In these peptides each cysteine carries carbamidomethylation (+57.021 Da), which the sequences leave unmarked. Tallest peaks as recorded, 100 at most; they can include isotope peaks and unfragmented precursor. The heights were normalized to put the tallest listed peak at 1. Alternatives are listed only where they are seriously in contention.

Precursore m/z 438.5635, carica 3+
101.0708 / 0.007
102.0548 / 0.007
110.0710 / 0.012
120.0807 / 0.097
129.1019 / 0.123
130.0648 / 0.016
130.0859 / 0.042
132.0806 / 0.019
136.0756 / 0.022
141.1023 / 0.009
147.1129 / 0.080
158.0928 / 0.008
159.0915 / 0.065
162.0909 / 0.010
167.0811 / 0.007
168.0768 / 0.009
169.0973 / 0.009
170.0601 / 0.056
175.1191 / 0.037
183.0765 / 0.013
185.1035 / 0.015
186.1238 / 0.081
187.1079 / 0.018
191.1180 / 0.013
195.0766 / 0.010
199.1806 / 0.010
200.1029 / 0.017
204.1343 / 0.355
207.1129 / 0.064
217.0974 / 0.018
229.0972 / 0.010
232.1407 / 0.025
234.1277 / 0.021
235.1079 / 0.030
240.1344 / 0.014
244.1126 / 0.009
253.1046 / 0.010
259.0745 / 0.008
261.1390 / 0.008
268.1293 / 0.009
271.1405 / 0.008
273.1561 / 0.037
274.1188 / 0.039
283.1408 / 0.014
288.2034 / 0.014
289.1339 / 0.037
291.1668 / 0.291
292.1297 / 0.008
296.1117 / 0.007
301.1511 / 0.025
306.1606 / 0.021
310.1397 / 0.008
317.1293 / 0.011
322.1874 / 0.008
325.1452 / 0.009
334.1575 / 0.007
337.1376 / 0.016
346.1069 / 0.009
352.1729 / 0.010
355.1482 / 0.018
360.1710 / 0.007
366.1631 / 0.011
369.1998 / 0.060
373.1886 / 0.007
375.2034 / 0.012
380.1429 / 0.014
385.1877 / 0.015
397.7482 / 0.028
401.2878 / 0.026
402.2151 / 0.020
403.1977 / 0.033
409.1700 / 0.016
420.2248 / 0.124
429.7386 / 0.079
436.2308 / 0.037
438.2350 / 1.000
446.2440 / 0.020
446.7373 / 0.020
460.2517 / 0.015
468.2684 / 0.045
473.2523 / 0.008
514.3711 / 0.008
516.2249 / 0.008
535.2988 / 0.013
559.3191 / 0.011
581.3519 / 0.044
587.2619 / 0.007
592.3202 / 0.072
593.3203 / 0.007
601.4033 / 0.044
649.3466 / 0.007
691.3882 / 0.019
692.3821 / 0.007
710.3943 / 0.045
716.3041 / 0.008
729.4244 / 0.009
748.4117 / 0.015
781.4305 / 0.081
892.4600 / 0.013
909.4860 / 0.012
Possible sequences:
1. WFAQAELVHGR [99%]
Modified residues: none | Formula: C61H88N18O15 | Monoisotopic mass: 1312.6677 Da | Error: +0.8 ppm | Bonds covered: 9 of 10 | Taxon: Pisum sativum
Marked peaks: immonium F at 120.0807 | y7 at 781.4305 | immonium W at 159.0915 | y3 at 369.1998 | y6 at 710.3943 | y4 at 468.2684 | y5 at 581.3519 | y1 at 175.1191 | y2 at 232.1407 | a2 at 306.1606 | y8-H2O 2+ at 446.2440 | y8-NH3 2+ at 446.7373 | y3 2+ at 185.1035 | y8-NH3 at 892.4600 | y8 at 909.4860 | immonium H at 110.0710 | y3-NH3 at 352.1729 | b4-NH3 at 516.2249 | y1-NH3 at 158.0928 | internal AQA at 271.1405 | b6-NH3 at 716.3041 | b5-NH3 at 587.2619 | immonium Q at 101.0708 | y6-H2O at 692.3821 | b2 at 334.1575 | immonium E at 102.0548

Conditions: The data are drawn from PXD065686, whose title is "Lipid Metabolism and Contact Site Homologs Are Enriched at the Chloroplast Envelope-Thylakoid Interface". The sample comes from Lathyrus oleraceus. The digestion used trypsin. Instrument of acquisition: Orbitrap Eclipse.